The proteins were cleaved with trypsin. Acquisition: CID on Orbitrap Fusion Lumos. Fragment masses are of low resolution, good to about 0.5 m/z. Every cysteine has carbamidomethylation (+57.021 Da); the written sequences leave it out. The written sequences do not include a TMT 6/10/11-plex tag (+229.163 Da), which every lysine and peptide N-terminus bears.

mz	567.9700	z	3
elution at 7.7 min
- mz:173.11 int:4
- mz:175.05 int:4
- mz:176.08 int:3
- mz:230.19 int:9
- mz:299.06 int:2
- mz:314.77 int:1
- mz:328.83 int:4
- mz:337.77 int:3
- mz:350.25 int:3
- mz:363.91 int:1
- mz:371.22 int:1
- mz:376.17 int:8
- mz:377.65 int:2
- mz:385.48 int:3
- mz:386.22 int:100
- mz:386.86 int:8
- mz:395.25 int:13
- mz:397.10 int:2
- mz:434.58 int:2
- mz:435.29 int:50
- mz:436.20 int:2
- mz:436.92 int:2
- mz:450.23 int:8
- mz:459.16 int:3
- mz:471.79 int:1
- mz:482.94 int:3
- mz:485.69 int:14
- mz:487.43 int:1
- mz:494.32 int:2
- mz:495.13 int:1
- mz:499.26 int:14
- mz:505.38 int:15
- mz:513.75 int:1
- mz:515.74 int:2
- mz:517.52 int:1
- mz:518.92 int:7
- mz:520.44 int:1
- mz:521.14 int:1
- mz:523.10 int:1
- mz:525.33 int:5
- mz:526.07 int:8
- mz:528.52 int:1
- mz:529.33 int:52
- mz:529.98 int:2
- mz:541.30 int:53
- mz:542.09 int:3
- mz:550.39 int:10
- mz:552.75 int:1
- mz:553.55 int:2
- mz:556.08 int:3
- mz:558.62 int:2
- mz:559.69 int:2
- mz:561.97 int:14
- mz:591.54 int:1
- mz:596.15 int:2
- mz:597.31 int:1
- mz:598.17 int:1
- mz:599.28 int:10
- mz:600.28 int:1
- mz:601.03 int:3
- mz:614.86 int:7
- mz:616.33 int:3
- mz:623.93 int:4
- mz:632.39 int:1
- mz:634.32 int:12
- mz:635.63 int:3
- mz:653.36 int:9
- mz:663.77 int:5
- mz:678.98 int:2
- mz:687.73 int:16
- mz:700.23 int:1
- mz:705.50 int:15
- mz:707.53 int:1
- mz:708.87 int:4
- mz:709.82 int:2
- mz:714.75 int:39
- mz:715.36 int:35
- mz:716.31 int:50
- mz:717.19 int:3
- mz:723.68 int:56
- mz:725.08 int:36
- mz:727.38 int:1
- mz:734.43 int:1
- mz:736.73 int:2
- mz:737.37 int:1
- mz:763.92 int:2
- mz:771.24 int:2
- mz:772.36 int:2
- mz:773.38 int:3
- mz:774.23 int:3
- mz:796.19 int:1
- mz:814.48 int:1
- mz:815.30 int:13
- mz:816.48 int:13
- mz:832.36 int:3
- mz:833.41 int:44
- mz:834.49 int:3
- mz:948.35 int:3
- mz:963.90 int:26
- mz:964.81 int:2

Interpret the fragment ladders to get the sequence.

The precursor at m/z 567.9700 with charge 3+ has a neutral mass of 1700.888 Da.

y series read C-terminus first; origin at water plus a proton (19.018):
y1 376.17: +357.15 = K(+229.16)
y2 505.38: +129.21 = E
y3 634.32: +128.94 = E
y4 705.50: +71.18 = A
y5 833.41: +127.91 = Q
y6 948.35: +114.94 = D
Remainder from the last y ion to MH+: 753.55 = an open gap

That gives <gap 753.55>DQAEEK; these steps do not settle the rest.

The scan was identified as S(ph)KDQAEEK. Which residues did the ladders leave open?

753.55: (tmt)-S(ph)K(tmt), 753.419 by calculation
The peptide's calculated mass is 1700.895 Da.

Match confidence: 0.99
Annotation: {"376.17": "y1 +K", "505.38": "y2 +E", "634.32": "y3 +E", "705.50": "y4 +A", "833.41": "y5 +Q", "948.35": "y6 +D", "653.36": "y7^2 +K", "397.10": "b1 +S(ph)", "435.29": "b3^2 +KD", "499.26": "b4^2 +Q", "599.28": "b6^2 +AE", "616.33": "y3-H2O", "328.83": "b2-H3PO4^2", "386.22": "b3-H3PO4^2", "450.23": "b4-H3PO4^2", "485.69": "b5-H3PO4^2", "526.07": "b5-H2O^2", "550.39": "b6-H3PO4^2", "614.86": "b7-H3PO4^2", "561.97": "precursor-H2O^3", "834.49": "y5 13C"}